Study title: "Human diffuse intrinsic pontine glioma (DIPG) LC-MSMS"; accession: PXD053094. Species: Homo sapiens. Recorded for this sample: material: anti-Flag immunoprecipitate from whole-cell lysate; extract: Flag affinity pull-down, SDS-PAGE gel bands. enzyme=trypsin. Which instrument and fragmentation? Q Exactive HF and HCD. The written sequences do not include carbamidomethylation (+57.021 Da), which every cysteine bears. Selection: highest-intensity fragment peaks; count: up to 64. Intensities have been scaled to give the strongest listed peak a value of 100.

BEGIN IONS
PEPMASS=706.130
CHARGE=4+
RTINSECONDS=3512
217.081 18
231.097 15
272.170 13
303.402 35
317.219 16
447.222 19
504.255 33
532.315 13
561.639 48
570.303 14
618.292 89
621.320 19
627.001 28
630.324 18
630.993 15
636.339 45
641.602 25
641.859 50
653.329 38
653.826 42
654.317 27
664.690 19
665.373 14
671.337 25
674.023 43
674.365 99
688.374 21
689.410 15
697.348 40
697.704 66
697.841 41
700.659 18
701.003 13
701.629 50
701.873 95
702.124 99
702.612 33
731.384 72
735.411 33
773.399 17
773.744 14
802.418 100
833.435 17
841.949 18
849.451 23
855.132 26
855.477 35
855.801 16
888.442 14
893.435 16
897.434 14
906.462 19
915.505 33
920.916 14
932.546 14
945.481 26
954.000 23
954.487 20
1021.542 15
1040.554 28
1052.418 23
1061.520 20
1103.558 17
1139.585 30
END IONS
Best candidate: EEPELRPRPPRPLDSHLAINGSANR 90%
Modifications: none
Matched intensity: 53%
Backbone bonds with an ion: 8 of 24
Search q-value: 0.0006
Source protein: IQ motif and SEC7 domain-containing protein 1 (IQSEC1, Q6DN90)
Residues: 433-457
Species: Homo sapiens
Measured neutral mass: 2820.491 Da
Peak labels: 231.097 a2; 447.222 y4; 504.255 y5; 561.639 b14(3+); 570.303 y11(2+); 618.292 y6; 636.339 b16(3+); 641.602 y23(4+); 641.859 y23(4+) M+1; 674.023 b17(3+); 697.704 b18(3+); 701.629 precursor-H2O(4+); 701.873 precursor-NH3(4+); 702.124 precursor-NH3(4+) M+1; 731.384 y7; 735.411 b19(3+); 802.418 y8; 833.435 b14-NH3(2+); 841.949 b14(2+); 855.132 y23(3+); 915.505 y9; 945.481 b16-NH3(2+); 954.000 b16(2+); 1139.585 y11